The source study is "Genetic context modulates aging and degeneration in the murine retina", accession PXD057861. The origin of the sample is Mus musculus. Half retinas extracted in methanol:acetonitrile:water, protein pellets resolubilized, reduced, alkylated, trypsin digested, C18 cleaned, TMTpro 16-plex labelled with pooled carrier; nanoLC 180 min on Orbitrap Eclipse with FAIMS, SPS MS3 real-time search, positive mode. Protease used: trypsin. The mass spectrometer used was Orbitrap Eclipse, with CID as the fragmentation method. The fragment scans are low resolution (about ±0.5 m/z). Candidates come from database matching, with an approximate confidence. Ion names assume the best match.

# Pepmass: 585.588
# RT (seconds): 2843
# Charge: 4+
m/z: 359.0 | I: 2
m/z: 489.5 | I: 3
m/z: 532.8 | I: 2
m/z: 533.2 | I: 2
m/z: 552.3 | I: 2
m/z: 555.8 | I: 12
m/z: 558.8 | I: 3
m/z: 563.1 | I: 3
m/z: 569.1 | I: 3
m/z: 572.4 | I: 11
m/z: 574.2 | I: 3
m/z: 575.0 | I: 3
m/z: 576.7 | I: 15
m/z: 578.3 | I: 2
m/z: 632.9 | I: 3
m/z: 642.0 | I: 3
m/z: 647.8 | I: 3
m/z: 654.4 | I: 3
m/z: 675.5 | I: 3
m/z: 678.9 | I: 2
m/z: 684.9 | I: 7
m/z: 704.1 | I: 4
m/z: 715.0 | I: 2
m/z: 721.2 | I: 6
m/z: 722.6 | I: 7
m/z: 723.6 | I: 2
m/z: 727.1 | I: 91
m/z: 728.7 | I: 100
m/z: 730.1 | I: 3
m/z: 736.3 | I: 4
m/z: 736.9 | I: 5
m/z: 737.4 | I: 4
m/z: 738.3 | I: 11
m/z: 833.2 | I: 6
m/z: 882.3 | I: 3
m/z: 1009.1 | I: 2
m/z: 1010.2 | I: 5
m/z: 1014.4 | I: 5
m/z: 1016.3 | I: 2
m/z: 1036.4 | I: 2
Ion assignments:
675.5 → y(5)
1036.4 → y(8)
833.2 → b(9)^2+
555.8 → b(9)^3+
Interpretation: [+304.2071]-TK[+304.2071]RPVISC[+57.0215]NVC[+57.0215]QIR - fairly high
Formula: C87[13C]14H177N27[15N]4O27S2
Calculated monoisotopic mass: 2338.3223 Da
Bond coverage: 2 of 13
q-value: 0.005